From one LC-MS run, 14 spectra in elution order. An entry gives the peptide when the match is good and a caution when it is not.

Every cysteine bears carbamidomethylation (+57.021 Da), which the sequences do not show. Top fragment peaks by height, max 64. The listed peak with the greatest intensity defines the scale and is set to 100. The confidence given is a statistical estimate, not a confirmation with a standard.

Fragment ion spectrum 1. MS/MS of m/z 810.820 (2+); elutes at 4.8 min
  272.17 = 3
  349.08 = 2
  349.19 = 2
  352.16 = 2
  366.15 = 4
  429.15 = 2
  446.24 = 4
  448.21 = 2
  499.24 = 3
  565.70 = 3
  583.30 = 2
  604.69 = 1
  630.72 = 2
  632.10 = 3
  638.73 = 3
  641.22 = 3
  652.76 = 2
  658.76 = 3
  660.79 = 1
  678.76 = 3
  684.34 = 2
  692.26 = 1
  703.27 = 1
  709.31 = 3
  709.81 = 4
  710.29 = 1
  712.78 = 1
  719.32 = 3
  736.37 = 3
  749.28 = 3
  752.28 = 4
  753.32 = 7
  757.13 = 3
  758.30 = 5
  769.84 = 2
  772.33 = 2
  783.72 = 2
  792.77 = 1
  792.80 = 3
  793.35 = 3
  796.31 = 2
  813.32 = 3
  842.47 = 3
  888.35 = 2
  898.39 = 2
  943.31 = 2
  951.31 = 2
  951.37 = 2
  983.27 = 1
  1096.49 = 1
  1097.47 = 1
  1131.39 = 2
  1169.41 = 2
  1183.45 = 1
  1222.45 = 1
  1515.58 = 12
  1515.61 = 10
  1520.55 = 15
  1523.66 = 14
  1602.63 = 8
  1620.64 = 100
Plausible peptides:
#1 TYSSSGSS[Phospho]GGSHPSSR: 0.65
#2 TYSSSGSSGGS[Phospho]HPSSR: 0.20
#3 something else: 0.15
The fragments leave the site open.
Fragment matches (first sequence):
ion	m/z
y(3)	349.19
y(4)	446.24
y(5)	583.30
y(9)	951.37
y(14)^2+	678.76
b(3)	352.16
b(10)	951.31
b(9)-H3PO4	796.31
parent	1620.64

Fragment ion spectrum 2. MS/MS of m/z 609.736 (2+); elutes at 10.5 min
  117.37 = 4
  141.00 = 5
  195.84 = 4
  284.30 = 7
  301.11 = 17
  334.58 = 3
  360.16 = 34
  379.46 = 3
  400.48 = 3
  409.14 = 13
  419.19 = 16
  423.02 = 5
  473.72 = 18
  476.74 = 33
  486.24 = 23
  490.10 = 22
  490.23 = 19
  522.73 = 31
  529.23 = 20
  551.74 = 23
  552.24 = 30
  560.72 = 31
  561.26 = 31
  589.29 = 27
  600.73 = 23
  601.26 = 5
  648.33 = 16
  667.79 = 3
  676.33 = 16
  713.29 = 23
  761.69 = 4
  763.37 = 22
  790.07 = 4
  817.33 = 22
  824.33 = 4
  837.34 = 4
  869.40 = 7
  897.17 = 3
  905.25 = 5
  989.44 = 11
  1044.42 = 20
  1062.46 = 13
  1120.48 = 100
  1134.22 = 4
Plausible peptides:
#1 SSGS[Phospho]GSSVADER: 0.65
#2 SS[Phospho]GSGSSVADER: 0.15
#3 S[Phospho]SGSGSSVADER: 0.15
The fragments leave the site open.
Fragment matches (first sequence):
ion	m/z
y(3)	419.19
y(4)	490.23
y(5)	589.29
y(6)	676.33
y(7)	763.37
y(10)-H3PO4^2+	473.72
b(4)-H3PO4	301.11
b(10)-H3PO4	817.33
parent-H2O^2+	600.73

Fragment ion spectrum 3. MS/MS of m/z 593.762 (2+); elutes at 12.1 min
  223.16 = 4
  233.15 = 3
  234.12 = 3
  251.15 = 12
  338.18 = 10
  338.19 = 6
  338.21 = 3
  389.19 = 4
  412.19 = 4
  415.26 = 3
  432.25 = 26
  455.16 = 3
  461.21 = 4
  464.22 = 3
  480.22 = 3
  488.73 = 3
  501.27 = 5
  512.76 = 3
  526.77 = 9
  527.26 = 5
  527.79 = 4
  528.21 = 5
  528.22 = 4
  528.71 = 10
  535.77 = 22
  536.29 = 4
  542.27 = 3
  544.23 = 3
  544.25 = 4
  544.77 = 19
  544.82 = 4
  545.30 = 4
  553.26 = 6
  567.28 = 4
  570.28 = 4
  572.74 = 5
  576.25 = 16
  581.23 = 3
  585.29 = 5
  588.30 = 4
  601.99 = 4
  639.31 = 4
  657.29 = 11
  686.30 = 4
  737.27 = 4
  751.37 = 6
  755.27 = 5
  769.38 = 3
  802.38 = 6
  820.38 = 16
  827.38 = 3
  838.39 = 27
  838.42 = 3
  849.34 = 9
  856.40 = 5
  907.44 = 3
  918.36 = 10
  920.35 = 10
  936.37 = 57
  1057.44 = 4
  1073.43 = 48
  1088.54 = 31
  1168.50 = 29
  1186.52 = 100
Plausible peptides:
#1 LHSYSS[Phospho]PSTK: 0.90
#2 LHSYS[Phospho]SPSTK: 0.05
The fragments leave the site open.
PTMs: phosphorylation on S6
Formula: C48H76N13O20P
Theoretical neutral mass: 1185.5067 Da
Bonds covered: 4 of 9
Fragment matches (first sequence):
ion	m/z
y(4)	432.25
y(7)	849.34
y(8)	936.37
y(9)	1073.43
b(2)	251.15
b(3)	338.18
b(6)	755.27
y(5)-H3PO4	501.27
y(5)-H2O	581.23
y(6)-H3PO4	588.30
y(7)-H3PO4	751.37
y(8)-H3PO4	838.39
y(8)-H2O	918.36
y(9)-H2O^2+	528.21
y(9)-NH3^2+	528.71
b(6)-H3PO4	657.29
b(6)-H2O	737.27
parent-H3PO4^2+	544.77
parent	1186.52

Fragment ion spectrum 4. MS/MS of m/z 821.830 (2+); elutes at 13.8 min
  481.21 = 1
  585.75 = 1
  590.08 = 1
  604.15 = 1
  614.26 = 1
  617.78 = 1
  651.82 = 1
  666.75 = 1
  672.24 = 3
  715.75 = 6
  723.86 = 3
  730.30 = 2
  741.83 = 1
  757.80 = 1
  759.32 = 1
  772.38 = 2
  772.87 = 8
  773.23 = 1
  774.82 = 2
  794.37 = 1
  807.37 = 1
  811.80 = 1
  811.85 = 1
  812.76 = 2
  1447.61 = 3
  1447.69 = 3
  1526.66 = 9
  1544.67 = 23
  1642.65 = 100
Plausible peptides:
#1 LVSPS[Phospho]RSTS[Phospho]SCSSK: 0.10
#2 LVSPS[Phospho]RSTSS[Phospho]CSSK: 0.10
#3 LVSPSRS[Phospho]TS[Phospho]SCSSK: 0.10
#4 LVSPSRS[Phospho]TSS[Phospho]CSSK: 0.10
#5 something else: 0.60
The fragments leave the site open.
Fragment matches (first sequence):
ion	m/z
y(4)	481.21
y(11)^2+	672.24
y(12)^2+	715.75
b(7)	807.37
y(12)-H3PO4^2+	666.75
parent	1642.65

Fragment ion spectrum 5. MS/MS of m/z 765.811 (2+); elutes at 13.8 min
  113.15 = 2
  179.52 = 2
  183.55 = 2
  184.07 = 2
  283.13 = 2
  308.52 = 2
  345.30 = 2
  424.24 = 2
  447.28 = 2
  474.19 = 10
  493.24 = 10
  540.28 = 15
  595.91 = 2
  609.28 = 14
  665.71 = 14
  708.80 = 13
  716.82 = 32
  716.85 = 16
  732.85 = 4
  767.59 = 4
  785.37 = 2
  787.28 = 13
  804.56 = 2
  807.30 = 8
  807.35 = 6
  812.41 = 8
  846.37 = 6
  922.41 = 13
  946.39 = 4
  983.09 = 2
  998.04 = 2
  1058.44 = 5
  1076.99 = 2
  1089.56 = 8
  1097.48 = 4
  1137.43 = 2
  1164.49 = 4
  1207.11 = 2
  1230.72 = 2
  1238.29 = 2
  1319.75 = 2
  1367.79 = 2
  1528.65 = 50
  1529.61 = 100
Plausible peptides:
#1 TNEEIHSES[Phospho]YNK: 0.80
#2 TNEEIHS[Phospho]ESYNK: 0.10
The fragments leave the site open.
Fragment matches (first sequence):
ion	m/z
y(6)	807.30
b(4)	474.19
y(4)-H3PO4	493.24
y(7)-H3PO4	846.37
y(10)-H3PO4^2+	609.28
parent-H3PO4^2+	716.82

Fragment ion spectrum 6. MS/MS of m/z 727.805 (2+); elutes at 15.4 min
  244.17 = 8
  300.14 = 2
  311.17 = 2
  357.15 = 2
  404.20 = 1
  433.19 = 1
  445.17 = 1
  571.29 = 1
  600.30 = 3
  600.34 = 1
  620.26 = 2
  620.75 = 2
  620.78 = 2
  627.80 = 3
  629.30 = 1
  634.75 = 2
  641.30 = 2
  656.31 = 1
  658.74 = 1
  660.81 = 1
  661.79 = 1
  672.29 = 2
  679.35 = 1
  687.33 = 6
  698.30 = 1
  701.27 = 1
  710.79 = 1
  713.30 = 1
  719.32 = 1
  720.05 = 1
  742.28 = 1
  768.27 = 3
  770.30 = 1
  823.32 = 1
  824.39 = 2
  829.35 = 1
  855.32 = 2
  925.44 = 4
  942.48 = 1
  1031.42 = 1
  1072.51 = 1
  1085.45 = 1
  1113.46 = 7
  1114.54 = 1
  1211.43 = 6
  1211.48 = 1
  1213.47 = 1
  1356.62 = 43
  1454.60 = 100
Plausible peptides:
#1 SQS[Phospho]FTHSPSGDPK: 0.55
#2 S[Phospho]QSFTHSPSGDPK: 0.40
The fragments leave the site open.
Fragment matches (first sequence):
ion	m/z
y(2)	244.17
y(6)	600.30
y(7)	687.33
y(8)	824.39
y(9)	925.44
y(10)	1072.51
y(11)^2+	620.26
b(6)	768.27
b(7)	855.32
b(11)	1211.43
b(11)-H3PO4	1113.46
parent	1454.60

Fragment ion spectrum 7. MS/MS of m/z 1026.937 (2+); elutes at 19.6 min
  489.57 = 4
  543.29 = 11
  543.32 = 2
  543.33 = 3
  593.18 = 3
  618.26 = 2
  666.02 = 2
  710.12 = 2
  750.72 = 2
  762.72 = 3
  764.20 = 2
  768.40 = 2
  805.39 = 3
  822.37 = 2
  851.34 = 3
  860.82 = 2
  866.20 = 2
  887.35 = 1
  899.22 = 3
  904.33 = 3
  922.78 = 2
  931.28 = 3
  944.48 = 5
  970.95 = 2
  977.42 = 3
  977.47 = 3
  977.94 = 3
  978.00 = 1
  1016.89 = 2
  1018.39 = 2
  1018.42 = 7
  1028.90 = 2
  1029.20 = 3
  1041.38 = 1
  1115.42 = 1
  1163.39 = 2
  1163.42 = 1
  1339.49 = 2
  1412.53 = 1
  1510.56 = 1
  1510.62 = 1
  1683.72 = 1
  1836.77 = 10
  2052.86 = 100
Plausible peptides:
#1 ESPGVGGGS[Phospho]GDEASAATPPSSR: 0.45
#2 ESPGVGGGSGDEASAAT[Phospho]PPSSR: 0.10
#3 something else: 0.45
The fragments leave the site open.
Fragment matches (first sequence):
ion	m/z
y(5)	543.29
y(10)	944.48
y(20)	1836.77
b(17)	1510.56
y(8)-H2O	768.40
parent-H3PO4^2+	977.94
parent-NH3^2+	1018.42
parent	2052.86

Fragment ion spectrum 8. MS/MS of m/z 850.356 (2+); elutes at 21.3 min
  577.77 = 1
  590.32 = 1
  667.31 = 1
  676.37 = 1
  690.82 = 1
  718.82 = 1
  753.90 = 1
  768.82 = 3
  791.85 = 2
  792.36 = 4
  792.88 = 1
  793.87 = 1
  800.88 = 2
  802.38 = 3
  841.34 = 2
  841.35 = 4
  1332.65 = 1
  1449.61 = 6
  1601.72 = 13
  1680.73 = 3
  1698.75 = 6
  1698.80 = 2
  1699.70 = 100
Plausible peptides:
#1 YSPTSPKYS[Phospho]PTS[Phospho]PK: 0.25
#2 YSPTS[Phospho]PKYSPTS[Phospho]PK: 0.05
#3 YSPTS[Phospho]PKYS[Phospho]PTSPK: 0.05
#4 something else: 0.65
The fragments leave the site open.
Fragment matches (first sequence):
ion	m/z
y(12)	1449.61
y(13)^2+	768.82
parent-H2O^2+	841.35
parent	1699.70

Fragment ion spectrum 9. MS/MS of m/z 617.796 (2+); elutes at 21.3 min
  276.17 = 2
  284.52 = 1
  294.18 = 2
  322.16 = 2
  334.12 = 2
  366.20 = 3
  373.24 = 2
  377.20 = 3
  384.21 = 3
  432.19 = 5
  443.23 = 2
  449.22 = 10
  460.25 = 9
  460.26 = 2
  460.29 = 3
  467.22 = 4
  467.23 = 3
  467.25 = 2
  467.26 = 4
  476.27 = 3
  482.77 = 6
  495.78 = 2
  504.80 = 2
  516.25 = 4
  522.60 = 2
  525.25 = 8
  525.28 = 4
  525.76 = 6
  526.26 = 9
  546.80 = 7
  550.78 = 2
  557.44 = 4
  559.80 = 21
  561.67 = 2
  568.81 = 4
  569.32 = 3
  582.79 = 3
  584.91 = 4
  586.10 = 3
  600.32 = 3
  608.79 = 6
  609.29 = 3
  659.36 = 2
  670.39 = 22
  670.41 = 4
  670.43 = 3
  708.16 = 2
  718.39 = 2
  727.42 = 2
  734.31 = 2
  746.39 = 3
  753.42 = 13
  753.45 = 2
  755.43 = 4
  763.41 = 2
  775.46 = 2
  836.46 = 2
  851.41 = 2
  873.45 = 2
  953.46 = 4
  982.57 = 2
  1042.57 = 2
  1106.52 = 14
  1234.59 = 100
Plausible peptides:
#1 AGGPTT[Phospho]PLSPTR: 0.99
PTMs: phosphorylation on T6
Formula: C49H84N15O20P
Theoretical neutral mass: 1233.5755 Da
Bonds covered: 6 of 11
Fragment matches:
ion	m/z
y(2)	276.17
y(4)	460.25
y(6)	670.39
y(7)	851.41
y(9)^2+	525.25
y(10)	1106.52
y(4)-NH3	443.23
y(7)-H3PO4	753.42
y(9)-H3PO4^2+	476.27
y(9)-H2O^2+	516.25
b(6)-H3PO4	467.22
parent-H3PO4^2+	568.81
parent-H2O^2+	608.79
parent-NH3^2+	609.29
parent	1234.59

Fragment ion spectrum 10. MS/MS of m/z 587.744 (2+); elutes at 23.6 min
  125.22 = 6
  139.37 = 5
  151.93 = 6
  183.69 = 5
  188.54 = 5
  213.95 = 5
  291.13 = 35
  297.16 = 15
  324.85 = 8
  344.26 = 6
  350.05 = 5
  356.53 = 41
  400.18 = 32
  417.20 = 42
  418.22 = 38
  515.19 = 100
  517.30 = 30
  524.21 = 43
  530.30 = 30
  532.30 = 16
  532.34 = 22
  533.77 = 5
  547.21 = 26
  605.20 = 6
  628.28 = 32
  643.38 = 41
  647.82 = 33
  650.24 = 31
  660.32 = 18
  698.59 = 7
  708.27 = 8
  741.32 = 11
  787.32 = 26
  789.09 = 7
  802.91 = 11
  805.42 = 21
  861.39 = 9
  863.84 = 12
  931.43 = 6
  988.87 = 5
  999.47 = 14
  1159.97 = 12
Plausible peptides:
#1 SDACLLGSGS[Phospho]K: 0.80
#2 SDACLLGS[Phospho]GSK: 0.10
The fragments leave the site open.
Fragment matches (first sequence):
ion	m/z
y(5)	515.19
b(5)	547.21
b(9)	861.39
y(5)-H3PO4	417.20
y(6)-H3PO4	530.30
y(7)-H3PO4	643.38

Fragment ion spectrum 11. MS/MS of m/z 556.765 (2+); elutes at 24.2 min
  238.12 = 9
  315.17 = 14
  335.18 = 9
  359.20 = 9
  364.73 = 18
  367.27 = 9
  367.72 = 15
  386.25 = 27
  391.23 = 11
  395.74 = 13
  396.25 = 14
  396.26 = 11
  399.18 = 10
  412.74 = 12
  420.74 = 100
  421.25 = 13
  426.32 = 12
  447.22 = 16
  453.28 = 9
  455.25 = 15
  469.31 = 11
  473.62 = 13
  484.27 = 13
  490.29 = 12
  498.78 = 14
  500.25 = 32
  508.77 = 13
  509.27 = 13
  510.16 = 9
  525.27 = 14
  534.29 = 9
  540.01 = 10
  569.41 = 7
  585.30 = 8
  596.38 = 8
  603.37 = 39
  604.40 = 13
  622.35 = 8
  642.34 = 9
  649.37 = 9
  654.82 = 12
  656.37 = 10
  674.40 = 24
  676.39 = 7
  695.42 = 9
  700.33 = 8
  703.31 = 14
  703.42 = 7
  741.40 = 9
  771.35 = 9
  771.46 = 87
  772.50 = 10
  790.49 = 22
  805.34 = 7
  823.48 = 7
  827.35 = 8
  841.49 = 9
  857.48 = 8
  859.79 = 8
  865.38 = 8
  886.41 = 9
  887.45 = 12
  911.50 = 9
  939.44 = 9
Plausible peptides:
#1 SSS[Phospho]PALIETK: 0.85
#2 SS[Phospho]SPALIETK: 0.05
#3 S[Phospho]SSPALIETK: 0.05
The fragments leave the site open.
PTMs: phosphorylation on S3
Formula: C44H78N11O20P
Theoretical neutral mass: 1111.5162 Da
Bonds covered: 5 of 9
Fragment matches (first sequence):
ion	m/z
y(4)	490.29
y(5)	603.37
y(6)	674.40
y(7)	771.46
b(5)	510.16
b(8)	865.38
y(8)-H3PO4^2+	420.74
b(6)-H3PO4	525.27

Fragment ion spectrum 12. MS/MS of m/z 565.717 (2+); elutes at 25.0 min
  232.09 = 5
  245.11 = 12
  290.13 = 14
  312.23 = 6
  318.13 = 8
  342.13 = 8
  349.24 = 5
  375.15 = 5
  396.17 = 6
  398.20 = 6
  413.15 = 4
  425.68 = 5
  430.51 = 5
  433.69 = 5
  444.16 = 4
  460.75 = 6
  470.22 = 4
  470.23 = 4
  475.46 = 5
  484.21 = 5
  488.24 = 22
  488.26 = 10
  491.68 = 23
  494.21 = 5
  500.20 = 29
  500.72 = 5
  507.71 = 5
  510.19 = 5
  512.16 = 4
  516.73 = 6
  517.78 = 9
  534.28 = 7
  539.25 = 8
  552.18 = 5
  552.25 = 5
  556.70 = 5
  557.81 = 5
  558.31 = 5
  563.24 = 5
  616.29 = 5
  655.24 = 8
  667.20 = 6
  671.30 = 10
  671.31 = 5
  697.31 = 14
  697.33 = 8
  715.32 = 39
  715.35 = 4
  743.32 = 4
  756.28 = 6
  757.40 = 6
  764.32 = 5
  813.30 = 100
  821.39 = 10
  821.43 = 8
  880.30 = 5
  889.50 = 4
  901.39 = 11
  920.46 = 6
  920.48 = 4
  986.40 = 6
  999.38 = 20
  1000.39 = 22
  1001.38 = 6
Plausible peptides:
#1 MWGTS[Phospho]PEDK: 0.95
PTMs: phosphorylation on S5
Formula: C45H68N11O19PS
Theoretical neutral mass: 1129.4151 Da
Bonds covered: 5 of 8
Fragment matches:
ion	m/z
y(4)	488.24
y(5)	655.24
y(6)	756.28
y(7)	813.30
y(8)	999.38
y(8)^2+	500.20
b(2)	318.13
b(3)	375.15
y(2)-NH3	245.11
y(4)-H2O	470.22
y(7)-H3PO4	715.32
y(8)-H3PO4	901.39
y(8)-NH3^2+	491.68
a(2)	290.13
parent-H3PO4^2+	516.73
parent-H2O^2+	556.70
int(PED)	342.13
y(8) isotope	1000.39

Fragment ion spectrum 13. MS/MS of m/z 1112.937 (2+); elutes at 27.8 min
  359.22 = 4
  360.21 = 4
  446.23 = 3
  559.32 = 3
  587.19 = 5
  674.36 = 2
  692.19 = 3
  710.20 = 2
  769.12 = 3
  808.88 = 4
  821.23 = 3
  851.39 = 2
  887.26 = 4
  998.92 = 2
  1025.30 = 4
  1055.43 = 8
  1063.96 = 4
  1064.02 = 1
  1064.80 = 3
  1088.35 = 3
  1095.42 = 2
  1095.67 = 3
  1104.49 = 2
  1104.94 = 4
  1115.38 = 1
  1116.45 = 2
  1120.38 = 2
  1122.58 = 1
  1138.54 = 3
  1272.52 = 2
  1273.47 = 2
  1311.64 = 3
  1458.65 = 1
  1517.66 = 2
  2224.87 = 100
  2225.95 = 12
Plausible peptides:
#1 QDDS[Phospho]PSGASYGQDYDLSPSR: 0.80
#2 QDDSPS[Phospho]GASYGQDYDLSPSR: 0.10
The fragments leave the site open.
Fragment matches (first sequence):
ion	m/z
y(4)	446.23
y(5)	559.32
y(13)	1458.65
b(6)	710.20
b(10)	1088.35
b(6)-H2O	692.19
b(8)-NH3	821.23
parent-H3PO4^2+	1063.96
parent	2224.87

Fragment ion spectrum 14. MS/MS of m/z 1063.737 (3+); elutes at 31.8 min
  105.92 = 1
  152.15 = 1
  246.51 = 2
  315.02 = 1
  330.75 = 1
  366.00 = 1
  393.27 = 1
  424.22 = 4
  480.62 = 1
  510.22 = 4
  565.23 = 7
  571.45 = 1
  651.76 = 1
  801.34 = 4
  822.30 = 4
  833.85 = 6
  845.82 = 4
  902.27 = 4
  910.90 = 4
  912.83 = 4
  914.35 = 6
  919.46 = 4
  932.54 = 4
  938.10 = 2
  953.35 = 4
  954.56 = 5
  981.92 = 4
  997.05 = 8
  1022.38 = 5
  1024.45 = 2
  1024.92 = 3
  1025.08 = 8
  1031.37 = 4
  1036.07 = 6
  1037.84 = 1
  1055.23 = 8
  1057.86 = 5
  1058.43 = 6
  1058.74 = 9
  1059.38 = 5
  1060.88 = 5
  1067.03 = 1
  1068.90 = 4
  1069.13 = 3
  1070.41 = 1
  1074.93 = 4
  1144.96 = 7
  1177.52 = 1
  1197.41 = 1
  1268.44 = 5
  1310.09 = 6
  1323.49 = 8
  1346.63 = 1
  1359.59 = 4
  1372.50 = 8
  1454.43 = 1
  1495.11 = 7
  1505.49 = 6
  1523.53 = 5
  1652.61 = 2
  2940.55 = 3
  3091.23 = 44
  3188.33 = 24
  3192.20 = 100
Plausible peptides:
#1 S[Phospho]IDTESQGSSHFS[Phospho]PPDDIGSAESNCNYK: 0.15
#2 S[Phospho]IDTESQGSS[Phospho]HFSPPDDIGSAESNCNYK: 0.05
#3 S[Phospho]IDTES[Phospho]QGSSHFSPPDDIGSAESNCNYK: 0.05
#4 S[Phospho]IDTESQGS[Phospho]SHFSPPDDIGSAESNCNYK: 0.05
#5 something else: 0.70
The fragments leave the site open.
Fragment matches (first sequence):
ion	m/z
y(3)	424.22
y(7)	914.35
y(10)^2+	565.23
y(15)^2+	833.85
b(13)	1523.53
b(19)^2+	1059.38
b(13)-H2O	1505.49
b(18)-NH3^2+	1022.38

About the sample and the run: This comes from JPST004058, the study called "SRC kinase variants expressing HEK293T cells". The sample was sourced from Homo sapiens. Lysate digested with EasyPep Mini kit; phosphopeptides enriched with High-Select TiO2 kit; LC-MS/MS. Recorded for this sample: strain: HEK293T; material: cell lysate; extract: TiO2 phosphopeptide enrichment; genotype: GFP only (control). Enzyme used for proteolysis: trypsin.